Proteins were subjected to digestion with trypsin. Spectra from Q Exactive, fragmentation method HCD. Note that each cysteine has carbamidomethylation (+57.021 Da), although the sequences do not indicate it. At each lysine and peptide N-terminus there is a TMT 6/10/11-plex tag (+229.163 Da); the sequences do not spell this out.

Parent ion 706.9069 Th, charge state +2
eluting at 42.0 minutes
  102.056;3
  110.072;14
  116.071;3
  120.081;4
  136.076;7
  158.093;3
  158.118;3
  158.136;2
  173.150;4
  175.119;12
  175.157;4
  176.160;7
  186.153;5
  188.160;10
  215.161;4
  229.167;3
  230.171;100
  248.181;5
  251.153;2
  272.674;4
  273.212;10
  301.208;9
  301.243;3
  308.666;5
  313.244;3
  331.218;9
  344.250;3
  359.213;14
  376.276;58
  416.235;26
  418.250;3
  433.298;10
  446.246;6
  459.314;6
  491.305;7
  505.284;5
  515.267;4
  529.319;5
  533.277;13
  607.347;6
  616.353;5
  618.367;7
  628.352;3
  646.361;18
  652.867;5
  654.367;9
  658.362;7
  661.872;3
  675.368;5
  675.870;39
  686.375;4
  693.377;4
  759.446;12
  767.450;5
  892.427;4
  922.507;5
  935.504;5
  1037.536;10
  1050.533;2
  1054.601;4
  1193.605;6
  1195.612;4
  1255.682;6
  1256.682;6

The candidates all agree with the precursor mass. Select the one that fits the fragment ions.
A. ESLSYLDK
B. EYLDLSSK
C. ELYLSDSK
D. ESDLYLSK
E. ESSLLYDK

E
For the b and y ions, the match counts are 9 for A, 4 for B, 4 for C, 5 for D and 12 for E.

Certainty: 0.99
Matched peaks: y1 (376.276), y2 (491.305), y3 (654.367), y4 (767.450), y7 (1054.601), b1 (359.213), b2 (446.246), b3 (533.277), b4 (646.361), b5 (759.446), b6 (922.507), b7 (1037.536), b3-H2O (515.267), b4-H2O (628.352), a1 (331.218), a2 (418.250), a3 (505.284), a4 (618.367), imm. E (102.056), imm. Y (136.076), whole tag (230.171)